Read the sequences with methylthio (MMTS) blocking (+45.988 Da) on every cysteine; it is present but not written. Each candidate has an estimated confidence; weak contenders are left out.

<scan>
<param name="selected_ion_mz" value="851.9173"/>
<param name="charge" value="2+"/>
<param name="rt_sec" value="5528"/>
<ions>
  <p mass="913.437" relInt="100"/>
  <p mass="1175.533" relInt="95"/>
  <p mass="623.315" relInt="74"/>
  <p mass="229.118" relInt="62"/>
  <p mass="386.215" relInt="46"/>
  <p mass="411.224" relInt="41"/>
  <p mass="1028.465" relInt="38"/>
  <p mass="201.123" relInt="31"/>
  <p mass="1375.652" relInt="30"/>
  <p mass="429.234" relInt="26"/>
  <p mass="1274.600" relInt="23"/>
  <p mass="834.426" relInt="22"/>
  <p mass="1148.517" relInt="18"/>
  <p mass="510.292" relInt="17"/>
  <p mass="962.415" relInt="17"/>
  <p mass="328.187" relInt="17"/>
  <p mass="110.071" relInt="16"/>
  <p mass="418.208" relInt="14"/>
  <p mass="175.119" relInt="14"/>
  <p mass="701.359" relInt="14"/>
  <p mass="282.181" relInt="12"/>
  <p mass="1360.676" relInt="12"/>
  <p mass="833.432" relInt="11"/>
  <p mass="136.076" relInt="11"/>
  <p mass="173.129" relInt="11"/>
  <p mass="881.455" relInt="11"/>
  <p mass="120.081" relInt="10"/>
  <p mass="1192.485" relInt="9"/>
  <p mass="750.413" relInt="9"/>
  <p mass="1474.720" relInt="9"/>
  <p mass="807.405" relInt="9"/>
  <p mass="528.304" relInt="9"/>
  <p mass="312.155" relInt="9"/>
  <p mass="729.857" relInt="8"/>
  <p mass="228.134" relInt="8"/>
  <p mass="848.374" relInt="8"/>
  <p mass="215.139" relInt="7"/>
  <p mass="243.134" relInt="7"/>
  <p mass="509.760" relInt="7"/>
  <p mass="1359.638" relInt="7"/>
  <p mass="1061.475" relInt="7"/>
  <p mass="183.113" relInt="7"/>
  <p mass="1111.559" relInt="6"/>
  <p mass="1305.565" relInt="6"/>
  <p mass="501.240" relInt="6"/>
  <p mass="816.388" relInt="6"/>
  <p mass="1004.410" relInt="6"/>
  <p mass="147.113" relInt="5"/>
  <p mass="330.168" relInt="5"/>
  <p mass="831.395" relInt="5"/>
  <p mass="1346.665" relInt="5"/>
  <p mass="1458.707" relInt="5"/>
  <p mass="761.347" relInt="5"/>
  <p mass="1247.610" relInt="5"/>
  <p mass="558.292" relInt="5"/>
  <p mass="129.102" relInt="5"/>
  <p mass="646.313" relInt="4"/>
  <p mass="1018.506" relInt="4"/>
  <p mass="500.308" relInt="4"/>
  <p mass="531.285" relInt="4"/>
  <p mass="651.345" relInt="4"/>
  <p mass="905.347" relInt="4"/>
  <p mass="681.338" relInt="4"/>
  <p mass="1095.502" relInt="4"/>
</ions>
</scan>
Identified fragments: F immonium at 120.08, y1 at 175.12, a2 at 201.12, b2 at 229.12, internal EVT-H2O at 312.16, b3 at 328.19, internal EVT at 330.17, y3 at 386.22, b4-H2O at 411.22, b4 at 429.23, a5 at 500.31, y4 at 501.24, b5-H2O at 510.29, b5 at 528.30, y6 at 701.36, y7 at 816.39, y8 at 913.44, y9 at 1028.47, y10 at 1175.53, y11 at 1274.60, y12 at 1375.65, y13 at 1474.72
Rank 1: VEVTVFDPDSLDPNR
Certainty: very high, 99%
Molecular formula: C74H115N19O27
Error: -0.5 ppm
Matched intensity: 60%
Bond coverage: 11 of 14
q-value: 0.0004
Protein match: Endoplasmic reticulum-Golgi intermediate compartment protein (Ergic3, D3ZU83)
Position in protein: 182-196
Taxon: Rattus norvegicus

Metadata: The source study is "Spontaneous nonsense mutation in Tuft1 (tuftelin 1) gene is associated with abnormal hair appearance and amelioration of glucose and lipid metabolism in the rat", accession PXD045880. The sample is from Rattus norvegicus. Recorded for this sample: strain: BXH6 recombinant inbred; material: liver; genotype: Tuft1 nonsense mutant. Proteins were cut into peptides with trypsin. The spectra come from Orbitrap Exploris 480, and fragmentation was by HCD.